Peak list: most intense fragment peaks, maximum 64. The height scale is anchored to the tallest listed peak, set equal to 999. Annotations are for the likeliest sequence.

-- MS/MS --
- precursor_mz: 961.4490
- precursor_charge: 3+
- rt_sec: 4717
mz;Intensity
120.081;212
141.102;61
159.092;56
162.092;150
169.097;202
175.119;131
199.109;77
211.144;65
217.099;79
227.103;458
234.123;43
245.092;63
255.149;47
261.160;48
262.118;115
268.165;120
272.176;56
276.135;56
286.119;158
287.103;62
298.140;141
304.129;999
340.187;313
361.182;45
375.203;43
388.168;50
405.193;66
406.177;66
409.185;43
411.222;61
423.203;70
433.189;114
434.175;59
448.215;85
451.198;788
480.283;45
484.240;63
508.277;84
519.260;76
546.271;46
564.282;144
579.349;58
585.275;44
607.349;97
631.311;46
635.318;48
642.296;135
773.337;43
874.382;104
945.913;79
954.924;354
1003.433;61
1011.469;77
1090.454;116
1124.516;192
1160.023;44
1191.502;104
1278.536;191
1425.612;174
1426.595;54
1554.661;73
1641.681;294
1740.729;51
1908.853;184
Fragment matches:
- imm. F, 120.081
- int(AP-CO), 141.102
- a1, 162.092
- int(AP), 169.097
- y1, 175.119
- int(PE-CO), 199.109
- int(LP), 211.144
- int(PE), 227.103
- int(NF-CO), 234.123
- int(FL), 261.160
- int(NF), 262.118
- int(PAV), 268.165
- a2, 276.135
- b2-H2O, 286.119
- b2-NH3, 287.103
- int(APE), 298.140
- b2, 304.129
- int(PEL), 340.187
- y3, 361.182
- int(NFL), 375.203
- int(LAPE), 411.222
- a3, 423.203
- b3-H2O, 433.189
- b3-NH3, 434.175
- y4, 448.215
- b3, 451.198
- int(PAVSE), 484.240
- int(PELPA), 508.277
- b4-H2O, 546.271
- b4, 564.282
- y5, 585.275
- int(PELPAV), 607.349
- int(PAVSEF), 631.311
- b5, 635.318
- y6, 642.296
- y7, 773.337
- y8, 874.382
- y18-H2O++, 945.913
- y18++, 954.924
- y9, 1003.433
- y19++, 1011.469
- y10, 1090.454
- y21++, 1124.516
- y22++, 1160.023
- y11, 1191.502
- y12, 1278.536
- y13, 1425.612
- y14, 1554.661
- y15, 1641.681
- y18, 1908.853
Plausible peptides:
1. (+42.01)-FNFLAPELPAVSEFSTSETMGHSADR (prob. 75%)

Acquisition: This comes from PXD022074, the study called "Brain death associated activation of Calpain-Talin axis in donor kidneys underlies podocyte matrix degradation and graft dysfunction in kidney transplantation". organism=Homo sapiens. The sample: run type: fraction series; material: kidney cortex biopsy, pooled; fraction: gel slice 14. Digestion: trypsin. Measured on Q Exactive HF.